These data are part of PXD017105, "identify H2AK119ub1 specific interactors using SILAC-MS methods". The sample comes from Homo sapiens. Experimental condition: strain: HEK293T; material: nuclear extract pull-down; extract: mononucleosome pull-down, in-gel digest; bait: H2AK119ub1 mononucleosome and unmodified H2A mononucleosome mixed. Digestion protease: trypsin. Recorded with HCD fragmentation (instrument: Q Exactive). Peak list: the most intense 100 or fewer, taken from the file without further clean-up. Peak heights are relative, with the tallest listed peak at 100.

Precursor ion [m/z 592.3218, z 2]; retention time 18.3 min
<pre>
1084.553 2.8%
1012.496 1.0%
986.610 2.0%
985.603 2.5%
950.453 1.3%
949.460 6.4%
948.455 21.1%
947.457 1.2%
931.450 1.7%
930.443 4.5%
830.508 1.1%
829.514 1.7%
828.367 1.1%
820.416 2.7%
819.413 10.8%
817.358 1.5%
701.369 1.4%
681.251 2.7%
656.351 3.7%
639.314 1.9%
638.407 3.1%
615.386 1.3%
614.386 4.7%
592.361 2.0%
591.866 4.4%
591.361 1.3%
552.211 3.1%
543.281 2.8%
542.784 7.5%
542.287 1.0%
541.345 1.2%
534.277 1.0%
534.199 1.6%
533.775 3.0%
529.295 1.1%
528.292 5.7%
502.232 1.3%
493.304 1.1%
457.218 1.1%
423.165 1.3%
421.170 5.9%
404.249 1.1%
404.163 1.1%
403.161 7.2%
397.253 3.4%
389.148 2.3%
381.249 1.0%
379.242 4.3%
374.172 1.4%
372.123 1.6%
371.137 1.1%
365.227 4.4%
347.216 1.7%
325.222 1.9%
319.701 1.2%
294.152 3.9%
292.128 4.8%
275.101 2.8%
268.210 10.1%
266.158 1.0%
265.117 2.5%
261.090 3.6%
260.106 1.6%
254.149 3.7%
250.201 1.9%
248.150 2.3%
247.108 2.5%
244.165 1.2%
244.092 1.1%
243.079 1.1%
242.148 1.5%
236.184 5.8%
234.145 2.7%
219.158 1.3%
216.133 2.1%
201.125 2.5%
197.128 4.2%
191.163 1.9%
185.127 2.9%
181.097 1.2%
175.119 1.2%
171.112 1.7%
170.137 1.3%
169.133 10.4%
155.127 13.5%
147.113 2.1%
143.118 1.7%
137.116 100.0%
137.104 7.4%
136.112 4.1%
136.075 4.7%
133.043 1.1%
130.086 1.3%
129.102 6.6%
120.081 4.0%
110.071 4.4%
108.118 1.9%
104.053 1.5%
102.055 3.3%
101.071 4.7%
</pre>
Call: VK[Label:13C(6)15N(2)]EYQMELK[Label:13C(6)15N(2)]
ID confidence: 99%
Other possibilities: none found
Modified residues: a heavy SILAC label on K2 and a heavy SILAC label on K9 | Chemical formula: C40[13C]12H86N8[15N]4O16S | Bonds covered: 8 of 8 | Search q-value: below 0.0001
Identified fragments: 155.127: y(1)+ +K[Label:13C(6)15N(2)] | 268.210: y(2)+ +L | 397.253: y(3)+ +E | 819.413: y(6)+ +YQM | 948.455: y(7)+ +E | 542.784: y(8)++ +K[Label:13C(6)15N(2)] | 236.184: b(2)+ +VK[Label:13C(6)15N(2)] | 365.227: b(3)+ +E | 528.292: b(4)+ +Y | 656.351: b(5)+ +Q | 137.116: y(1)-H2O+ | 250.201: y(2)-H2O+ | 379.242: y(3)-H2O+ | 930.443: y(7)-H2O+ | 533.775: y(8)-H2O++ | 219.158: b(2)-NH3+ | 347.216: b(3)-H2O+ | 1012.496: b(8)-NH3+ | 371.137: int QME-H2O | 374.172: int MEL | 389.148: int QME | 403.161: int EYQ-H2O | 421.170: int EYQ | 423.165: int YQM | 502.232: int QMEL | 552.211: int EYQM | 101.071: immonium Q | 102.055: immonium E | 104.053: immonium M | 136.075: immonium Y | 404.163: int EYQ-H2O iso1 | 529.295: b(4)+ iso1 | 534.277: y(8)-H2O++ iso1 | 543.281: y(8)++ iso1 | 820.416: y(6)+ iso1 | 931.450: y(7)-H2O+ iso1 | 949.460: y(7)+ iso1